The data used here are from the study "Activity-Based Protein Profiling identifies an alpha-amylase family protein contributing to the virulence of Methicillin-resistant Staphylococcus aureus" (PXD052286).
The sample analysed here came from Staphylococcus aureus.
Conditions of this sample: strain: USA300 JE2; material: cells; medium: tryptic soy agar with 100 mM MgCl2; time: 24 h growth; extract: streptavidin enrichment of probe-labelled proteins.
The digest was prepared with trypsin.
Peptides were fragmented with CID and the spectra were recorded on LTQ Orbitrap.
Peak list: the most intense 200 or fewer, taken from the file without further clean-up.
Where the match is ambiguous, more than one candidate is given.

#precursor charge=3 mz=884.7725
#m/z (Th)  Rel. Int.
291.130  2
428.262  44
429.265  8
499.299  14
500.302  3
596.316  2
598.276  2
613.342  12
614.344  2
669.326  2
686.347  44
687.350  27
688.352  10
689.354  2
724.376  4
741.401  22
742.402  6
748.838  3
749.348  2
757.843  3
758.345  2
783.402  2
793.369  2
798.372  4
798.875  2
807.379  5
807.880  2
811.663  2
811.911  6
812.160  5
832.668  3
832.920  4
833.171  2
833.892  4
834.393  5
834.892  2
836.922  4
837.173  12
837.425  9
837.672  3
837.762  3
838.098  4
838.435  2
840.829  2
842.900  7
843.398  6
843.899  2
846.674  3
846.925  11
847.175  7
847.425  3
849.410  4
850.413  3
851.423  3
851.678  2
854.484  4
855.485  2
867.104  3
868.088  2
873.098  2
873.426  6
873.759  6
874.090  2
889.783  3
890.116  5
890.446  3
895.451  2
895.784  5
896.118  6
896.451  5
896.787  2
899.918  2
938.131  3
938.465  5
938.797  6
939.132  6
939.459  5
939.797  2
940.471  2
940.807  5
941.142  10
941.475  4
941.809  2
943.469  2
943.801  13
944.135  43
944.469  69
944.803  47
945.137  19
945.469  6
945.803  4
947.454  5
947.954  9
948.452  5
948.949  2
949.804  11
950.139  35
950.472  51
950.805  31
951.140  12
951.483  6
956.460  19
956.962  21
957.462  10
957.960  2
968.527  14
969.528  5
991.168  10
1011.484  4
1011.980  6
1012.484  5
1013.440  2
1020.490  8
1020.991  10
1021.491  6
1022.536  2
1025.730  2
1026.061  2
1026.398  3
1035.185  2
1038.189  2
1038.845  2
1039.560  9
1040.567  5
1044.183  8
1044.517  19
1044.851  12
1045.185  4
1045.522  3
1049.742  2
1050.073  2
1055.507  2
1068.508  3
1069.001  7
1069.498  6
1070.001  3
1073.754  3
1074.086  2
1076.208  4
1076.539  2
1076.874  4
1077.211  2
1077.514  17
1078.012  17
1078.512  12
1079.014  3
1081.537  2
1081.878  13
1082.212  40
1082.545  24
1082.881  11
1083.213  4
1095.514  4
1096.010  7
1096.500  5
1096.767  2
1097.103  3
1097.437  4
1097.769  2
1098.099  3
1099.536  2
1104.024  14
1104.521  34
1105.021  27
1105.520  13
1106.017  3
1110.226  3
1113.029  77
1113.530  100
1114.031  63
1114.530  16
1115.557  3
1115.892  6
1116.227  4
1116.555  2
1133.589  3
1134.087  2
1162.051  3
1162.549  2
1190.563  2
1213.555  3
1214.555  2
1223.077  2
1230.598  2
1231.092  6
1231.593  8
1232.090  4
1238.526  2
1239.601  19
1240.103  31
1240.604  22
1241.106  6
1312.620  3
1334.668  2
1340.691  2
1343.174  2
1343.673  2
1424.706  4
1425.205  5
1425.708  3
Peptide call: DSVHSGMDALTVVSDVANIQNAPGVR
Estimated probability: 0.90
PTMs: none; Calculated monoisotopic mass: 2651.2973 Da; Precursor error: -0.6 ppm; Explained intensity: 49%; Backbone bonds with an ion: 12 of 25; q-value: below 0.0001; Observed mass: 2651.296 Da; Stretches of unproven order: D1-L10, T11-V12, S14-D15, P23-V25
Assigned peaks: 428.262 = y4; 499.299 = y5; 613.342 = y6; 741.401 = y7; 854.484 = y8; 968.527 = y9; 1039.560 = y10; 1340.691 = y13; 1013.440 = b10; 1213.555 = b12; 1312.620 = b13; 757.843 = b15++; 807.379 = b16++; 842.900 = b17++; 899.918 = b18++; 956.460 = b19++; 1020.490 = b20++; 1077.514 = b21++; 1113.029 = b22++; 1239.601 = b25++; 596.316 = y6-NH3; 724.376 = y7-NH3; 1022.536 = y10-NH3; 598.276 = b12-H2O++; 748.838 = b15-H2O++; 798.372 = b16-H2O++; 833.892 = b17-H2O++; 947.454 = b19-H2O++; 947.954 = b19-NH3++; 1011.484 = b20-H2O++; 1068.508 = b21-H2O++; 1069.001 = b21-NH3++; 1104.024 = b22-H2O++; 1104.521 = b22-NH3++; 1230.598 = b25-H2O++; 1231.092 = b25-NH3++; 429.265 = y4 M+1; 500.302 = y5 M+1; 614.344 = y6 M+1; 742.402 = y7 M+1; 758.345 = b15++ M+1; 798.875 = b16-H2O++ M+1; 807.880 = b16++ M+1; 834.393 = b17-H2O++ M+1; 834.892 = b17-H2O++ M+2; 843.398 = b17++ M+1; 843.899 = b17++ M+2; 855.485 = y8 M+1; 948.452 = b19-NH3++ M+1; 948.949 = b19-NH3++ M+2; 956.962 = b19++ M+1; 957.462 = b19++ M+2; 957.960 = b19++ M+3; 969.528 = y9 M+1; 1011.980 = b20-H2O++ M+1; 1012.484 = b20-H2O++ M+2; 1020.991 = b20++ M+1; 1021.491 = b20++ M+2; 1040.567 = y10 M+1; 1069.498 = b21-NH3++ M+1; 1070.001 = b21-NH3++ M+2; 1078.012 = b21++ M+1; 1078.512 = b21++ M+2; 1079.014 = b21++ M+3; 1105.021 = b22-NH3++ M+1; 1105.520 = b22-NH3++ M+2; 1106.017 = b22-NH3++ M+3; 1113.530 = b22++ M+1; 1114.031 = b22++ M+2; 1114.530 = b22++ M+3; 1214.555 = b12 M+1; 1231.593 = b25-NH3++ M+1; 1232.090 = b25-NH3++ M+2; 1240.103 = b25++ M+1; 1240.604 = b25++ M+2; 1241.106 = b25++ M+3